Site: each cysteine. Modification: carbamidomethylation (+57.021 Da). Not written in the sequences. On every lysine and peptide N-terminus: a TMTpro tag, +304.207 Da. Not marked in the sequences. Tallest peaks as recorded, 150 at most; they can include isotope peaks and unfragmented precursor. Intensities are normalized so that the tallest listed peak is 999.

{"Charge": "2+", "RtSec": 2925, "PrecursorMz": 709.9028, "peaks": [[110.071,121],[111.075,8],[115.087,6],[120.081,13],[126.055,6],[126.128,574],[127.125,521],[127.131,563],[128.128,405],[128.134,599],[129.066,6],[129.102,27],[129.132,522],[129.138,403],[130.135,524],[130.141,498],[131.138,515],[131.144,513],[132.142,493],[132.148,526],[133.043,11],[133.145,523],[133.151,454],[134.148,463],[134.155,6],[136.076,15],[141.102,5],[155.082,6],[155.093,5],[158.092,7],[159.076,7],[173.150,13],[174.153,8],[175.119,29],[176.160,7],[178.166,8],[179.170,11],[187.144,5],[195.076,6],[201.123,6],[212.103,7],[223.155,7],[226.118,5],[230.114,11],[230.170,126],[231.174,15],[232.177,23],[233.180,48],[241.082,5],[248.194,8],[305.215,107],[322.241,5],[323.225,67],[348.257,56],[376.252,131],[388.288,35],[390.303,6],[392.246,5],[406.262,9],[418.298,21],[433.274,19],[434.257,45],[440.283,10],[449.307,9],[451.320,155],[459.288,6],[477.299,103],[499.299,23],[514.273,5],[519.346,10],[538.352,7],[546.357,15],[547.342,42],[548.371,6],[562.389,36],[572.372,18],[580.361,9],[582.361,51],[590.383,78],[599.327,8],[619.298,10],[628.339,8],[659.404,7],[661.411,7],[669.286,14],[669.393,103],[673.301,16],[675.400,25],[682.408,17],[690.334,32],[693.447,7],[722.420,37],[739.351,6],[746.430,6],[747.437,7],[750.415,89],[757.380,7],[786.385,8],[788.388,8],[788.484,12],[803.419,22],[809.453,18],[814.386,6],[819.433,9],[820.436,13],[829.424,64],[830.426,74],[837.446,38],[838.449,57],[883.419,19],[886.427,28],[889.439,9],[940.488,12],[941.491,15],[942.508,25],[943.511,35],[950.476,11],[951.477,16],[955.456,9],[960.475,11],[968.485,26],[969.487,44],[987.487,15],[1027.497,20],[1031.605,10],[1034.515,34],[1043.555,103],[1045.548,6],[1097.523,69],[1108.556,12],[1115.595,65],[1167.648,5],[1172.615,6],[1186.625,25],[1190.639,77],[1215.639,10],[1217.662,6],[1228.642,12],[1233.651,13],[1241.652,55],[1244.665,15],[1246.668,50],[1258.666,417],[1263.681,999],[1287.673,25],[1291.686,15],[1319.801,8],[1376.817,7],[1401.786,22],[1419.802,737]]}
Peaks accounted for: 451.32 y1 | 582.36 y2 | 669.39 y3 | 829.42 y4 | 942.51 y5 | 1043.56 y6 | 376.25 b1 | 477.30 b2 | 590.38 b3 | 750.42 b4 | 837.45 b5 | 968.49 b6 | 459.29 b2-H2O | 572.37 b3-H2O | 819.43 b5-H2O | 950.48 b6-H2O | 348.26 a1 | 449.31 a2 | 562.39 a3 | 722.42 a4 | 809.45 a5 | 940.49 a6 | 133.04 immonium C(cam) | 305.22 whole tag | 126.13 tag reporter | 127.13 tag reporter | 127.13 tag reporter | 128.13 tag reporter | 128.13 tag reporter | 129.13 tag reporter | 129.14 tag reporter | 130.14 tag reporter | 130.14 tag reporter | 131.14 tag reporter | 131.14 tag reporter | 132.14 tag reporter | 132.15 tag reporter | 133.15 tag reporter | 133.15 tag reporter | 134.15 tag reporter | 134.16 tag reporter
Best candidate: ATLCSMK - very strong, 99%
Mods: only the fixed ones; Elemental formula: C48[13C]14H109N11[15N]4O17S2; Calculated mass: 1417.7918 Da; Mass error: -0.6 ppm; Share of listed intensity explained: 69%; Bonds covered: 6 of 6; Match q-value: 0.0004; Taxon: Rattus norvegicus

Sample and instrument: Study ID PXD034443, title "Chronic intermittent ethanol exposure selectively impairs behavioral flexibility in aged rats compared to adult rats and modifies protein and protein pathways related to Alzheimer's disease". The specimen is from Rattus norvegicus. Experimental condition: material: hippocampus; time: young adult (8 weeks old at start); tmt mix: ethanol gavage and water gavage rats; fraction: 13. Digestion was done with trypsin. Acquired on Q Exactive HF.